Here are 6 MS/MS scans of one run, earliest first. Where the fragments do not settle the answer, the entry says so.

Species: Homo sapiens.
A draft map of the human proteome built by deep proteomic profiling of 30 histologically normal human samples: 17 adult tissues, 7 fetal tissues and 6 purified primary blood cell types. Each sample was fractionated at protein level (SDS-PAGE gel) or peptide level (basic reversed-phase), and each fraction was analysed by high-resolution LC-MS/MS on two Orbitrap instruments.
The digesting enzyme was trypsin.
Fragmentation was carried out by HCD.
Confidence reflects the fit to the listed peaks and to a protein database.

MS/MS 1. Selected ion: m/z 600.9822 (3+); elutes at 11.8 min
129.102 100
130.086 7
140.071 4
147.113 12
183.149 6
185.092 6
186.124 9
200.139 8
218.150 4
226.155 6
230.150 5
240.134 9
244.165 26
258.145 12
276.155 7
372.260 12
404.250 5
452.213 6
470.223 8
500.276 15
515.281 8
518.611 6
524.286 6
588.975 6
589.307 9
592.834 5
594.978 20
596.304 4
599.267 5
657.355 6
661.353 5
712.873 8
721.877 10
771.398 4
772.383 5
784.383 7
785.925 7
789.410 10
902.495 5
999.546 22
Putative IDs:
1. ETKEEGKPLQQEKEK	99%
Theoretical neutral mass: 1799.9265 Da
Mass error: -1.0 ppm
Backbone bonds with an ion: 11 of 14
Observed mass: 1799.925 Da
Peak annotations: 129.102 (y1-H2O); 130.086 (y1-NH3); 147.113 (y1); 186.124 (GK internal); 226.155 (KP internal); 230.150 (TK internal); 258.145 (y2-H2O); 276.155 (y2); 404.250 (y3); 470.223 (b4-H2O); 500.276 (y8 2+); 515.281 (y4-H2O); 524.286 (y13 3+); 592.834 (y10 2+); 594.978 (parent-H2O 3+); 596.304 (PLQQE internal); 599.267 (b5-H2O); 657.355 (y11 2+); 661.353 (y5); 712.873 (y12-H2O 2+); 721.877 (y12 2+); 771.398 (y6-H2O); 772.383 (y6-NH3); 784.383 (b7-H2O); 785.925 (y13 2+); 789.410 (y6); 902.495 (y7); 999.546 (y8)

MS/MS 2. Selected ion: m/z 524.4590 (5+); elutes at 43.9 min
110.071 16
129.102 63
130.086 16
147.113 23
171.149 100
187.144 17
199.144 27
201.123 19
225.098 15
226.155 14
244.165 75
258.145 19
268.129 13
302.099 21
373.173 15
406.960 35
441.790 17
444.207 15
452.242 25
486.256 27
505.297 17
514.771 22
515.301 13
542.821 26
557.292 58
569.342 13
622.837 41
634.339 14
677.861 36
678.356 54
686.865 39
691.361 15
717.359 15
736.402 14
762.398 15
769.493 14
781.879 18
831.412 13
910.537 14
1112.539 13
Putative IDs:
1. KEDIAVN(deam)GEVEGKEEVEQETKEK	98%
Theoretical neutral mass: 2617.2607 Da
Mass error: -0.8 ppm
Backbone bonds with an ion: 11 of 22
Observed mass: 2617.259 Da
Peak annotations: 129.102 (y1-H2O); 130.086 (y1-NH3); 147.113 (y1); 258.145 (b2); 302.099 (N(deam)GE internal); 373.173 (b3); 444.207 (EGKE internal); 486.256 (b4); 505.297 (y4); 557.292 (b5); 634.339 (y5); 717.359 (y12 2+); 762.398 (y6); 781.879 (y13 2+); 831.412 (y14 2+)

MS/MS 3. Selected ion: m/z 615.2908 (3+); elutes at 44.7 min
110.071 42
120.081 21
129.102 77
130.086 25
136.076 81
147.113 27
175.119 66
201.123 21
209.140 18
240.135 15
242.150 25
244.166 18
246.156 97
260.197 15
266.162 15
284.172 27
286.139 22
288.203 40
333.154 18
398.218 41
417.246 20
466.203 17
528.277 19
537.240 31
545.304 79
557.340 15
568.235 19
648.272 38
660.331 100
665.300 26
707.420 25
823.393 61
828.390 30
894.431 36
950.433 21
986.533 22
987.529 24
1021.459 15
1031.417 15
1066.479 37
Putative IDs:
1. (ac)-QASHAQLGDAYDQEIR	99%
Theoretical neutral mass: 1842.8497 Da
Mass error: +0.5 ppm
Backbone bonds with an ion: 11 of 15
Observed mass: 1842.851 Da
Peak annotations: 110.071 (imm(H)); 136.076 (imm(Y)); 175.119 (y1); 242.150 (QL internal); 286.139 (LGD internal); 288.203 (y2); 333.154 (b6 2+); 417.246 (y3); 466.203 (b4); 528.277 (y4-NH3); 537.240 (b5); 545.304 (y4); 648.272 (b6-NH3); 660.331 (y5); 665.300 (b6); 823.393 (y6); 828.390 (y15-H2O 2+); 894.431 (y7); 950.433 (b9); 1066.479 (y9)

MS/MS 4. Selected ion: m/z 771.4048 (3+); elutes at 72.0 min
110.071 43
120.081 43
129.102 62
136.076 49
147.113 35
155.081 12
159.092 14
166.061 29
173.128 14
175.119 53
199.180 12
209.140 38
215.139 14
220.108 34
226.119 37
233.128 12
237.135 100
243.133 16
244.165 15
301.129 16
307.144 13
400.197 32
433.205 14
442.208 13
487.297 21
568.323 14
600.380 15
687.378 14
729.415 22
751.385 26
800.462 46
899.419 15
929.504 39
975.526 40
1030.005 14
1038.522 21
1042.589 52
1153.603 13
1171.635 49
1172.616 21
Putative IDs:
1. VHYLEQQ(deam)NKEIEAEIQALR	45%
2. VHYLEQ(deam)QNKEIEAEIQALR	40%
3. VHYLEQQNKEIEAEIQALR at M+1	10%
4. VHYLEQQN(deam)KEIEAEIQALR	5%
Observed mass: 2311.193 Da
Peak annotations under the best match: 110.071 (imm(H)); 136.076 (imm(Y)); 175.119 (y1); 209.140 (a2); 215.139 (LE-CO internal); 237.135 (b2); 243.133 (LE internal); 301.129 (HY internal); 400.197 (b3); 487.297 (y4); 600.380 (y5); 729.415 (y6); 800.462 (y7); 899.419 (b7); 929.504 (y8); 1030.005 (y17-NH3 2+); 1038.522 (y17 2+); 1042.589 (y9); 1153.603 (y10-H2O); 1171.635 (y10)

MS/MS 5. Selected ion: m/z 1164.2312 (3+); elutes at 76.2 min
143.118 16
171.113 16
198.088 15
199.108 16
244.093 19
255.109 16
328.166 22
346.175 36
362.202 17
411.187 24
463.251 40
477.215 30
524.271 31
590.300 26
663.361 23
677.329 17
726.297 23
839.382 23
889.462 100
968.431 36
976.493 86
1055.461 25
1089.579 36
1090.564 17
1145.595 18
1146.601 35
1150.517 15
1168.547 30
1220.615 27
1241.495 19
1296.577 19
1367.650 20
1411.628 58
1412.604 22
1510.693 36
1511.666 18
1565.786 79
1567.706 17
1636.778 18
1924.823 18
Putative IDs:
1. GISEDSHLESLQDVGQSAAPTFMISPETVTGTGK at M+1	90%
Theoretical neutral mass: 3488.6617 Da
Backbone bonds with an ion: 17 of 33
Observed mass: 3489.672 Da (M+1 peak)
Peak annotations: 143.118 (a2); 171.113 (b2); 199.108 (PT internal); 244.093 (QD internal); 328.166 (PTF-H2O internal); 346.175 (PTF internal); 362.202 (y4); 411.187 (b8-H2O 2+); 463.251 (y5); 477.215 (PTFM internal); 590.300 (PTFMI internal); 663.361 (y7); 677.329 (PTFMIS internal); 726.297 (b7); 839.382 (b8); 889.462 (y9); 968.431 (b9); 976.493 (y10); 1055.461 (b10); 1089.579 (y11); 1168.547 (b11); 1220.615 (y12); 1411.628 (b13); 1510.693 (b14); 1565.786 (y15); 1567.706 (b15)

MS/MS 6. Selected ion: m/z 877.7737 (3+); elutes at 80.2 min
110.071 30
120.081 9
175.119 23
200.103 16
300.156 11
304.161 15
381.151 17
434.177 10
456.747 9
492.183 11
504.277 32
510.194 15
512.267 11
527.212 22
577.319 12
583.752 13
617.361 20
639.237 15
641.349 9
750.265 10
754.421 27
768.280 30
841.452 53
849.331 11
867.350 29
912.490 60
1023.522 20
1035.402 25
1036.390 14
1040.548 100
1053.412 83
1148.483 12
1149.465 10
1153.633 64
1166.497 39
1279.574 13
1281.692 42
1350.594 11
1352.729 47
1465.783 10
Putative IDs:
1. (ac)-SNHEEEVADLLAQIQASHITVER	99%
Theoretical neutral mass: 2630.2936 Da
Mass error: +2.1 ppm
Backbone bonds with an ion: 18 of 22
Observed mass: 2630.299 Da
Peak annotations: 110.071 (imm(H)); 175.119 (y1); 200.103 (AQ internal); 300.156 (EVA internal); 304.161 (y2); 381.151 (b3); 434.177 (b7 2+); 456.747 (y8 2+); 492.183 (b4-H2O); 504.277 (y4); 510.194 (b4); 512.267 (y9-NH3 2+); 527.212 (b9 2+); 577.319 (y10 2+); 583.752 (b10 2+); 617.361 (y5); 639.237 (b5); 641.349 (y11 2+); 750.265 (b6-H2O); 754.421 (y6); 768.280 (b6); 841.452 (y7); 849.331 (b7-H2O); 867.350 (b7); 912.490 (y8); 1023.522 (y9-NH3); 1035.402 (b9-H2O); 1036.390 (b9-NH3); 1040.548 (y9); 1053.412 (b9); 1148.483 (b10-H2O); 1149.465 (b10-NH3); 1153.633 (y10); 1166.497 (b10); 1279.574 (b11); 1281.692 (y11); 1352.729 (y12)